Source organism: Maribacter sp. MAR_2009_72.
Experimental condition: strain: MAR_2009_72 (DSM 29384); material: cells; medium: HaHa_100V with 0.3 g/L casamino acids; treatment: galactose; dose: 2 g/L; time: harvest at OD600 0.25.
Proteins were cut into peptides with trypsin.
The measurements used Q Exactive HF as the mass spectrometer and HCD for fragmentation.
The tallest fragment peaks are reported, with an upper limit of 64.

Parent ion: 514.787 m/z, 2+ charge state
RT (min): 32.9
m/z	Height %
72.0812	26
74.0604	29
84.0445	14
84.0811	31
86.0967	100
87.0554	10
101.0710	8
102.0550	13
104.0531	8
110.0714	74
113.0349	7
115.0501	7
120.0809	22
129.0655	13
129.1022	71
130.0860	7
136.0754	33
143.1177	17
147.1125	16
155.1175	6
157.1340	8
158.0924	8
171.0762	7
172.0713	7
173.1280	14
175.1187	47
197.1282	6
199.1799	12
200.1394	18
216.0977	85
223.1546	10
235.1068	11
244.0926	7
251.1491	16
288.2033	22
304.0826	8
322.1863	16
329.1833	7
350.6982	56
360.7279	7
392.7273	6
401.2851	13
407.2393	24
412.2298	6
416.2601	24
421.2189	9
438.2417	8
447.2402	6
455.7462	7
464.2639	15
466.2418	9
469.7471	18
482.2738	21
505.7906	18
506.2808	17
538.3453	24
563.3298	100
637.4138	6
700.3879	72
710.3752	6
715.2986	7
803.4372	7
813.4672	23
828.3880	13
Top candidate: TNLHFQLR (0.99)
PTMs: none
Calculated mass: 1027.5563 Da
Intensity explained: 58%
Bond coverage: 7 of 7
Precursor neutral mass: 1027.559 Da
Order not shown by the fragments: none
Ion assignments: 74.0604 is a_1; 84.0445 is Q-NH3 immonium; 86.0967 is L/I immonium; 87.0554 is N immonium; 101.0710 is Q immonium; 110.0714 is H immonium; 120.0809 is F immonium; 158.0924 is y_1-NH3; 175.1187 is y_1; 216.0977 is b_2; 223.1546 is internal-LH-CO; 251.1491 is internal-LH; 288.2033 is y_2; 329.1833 is b_3; 350.6982 is y_5++; 407.2393 is y_6++; 416.2601 is y_3; 455.7462 is y_7-NH3++; 464.2639 is y_7++; 466.2418 is b_4; 563.3298 is y_4; 700.3879 is y_5; 813.4672 is y_6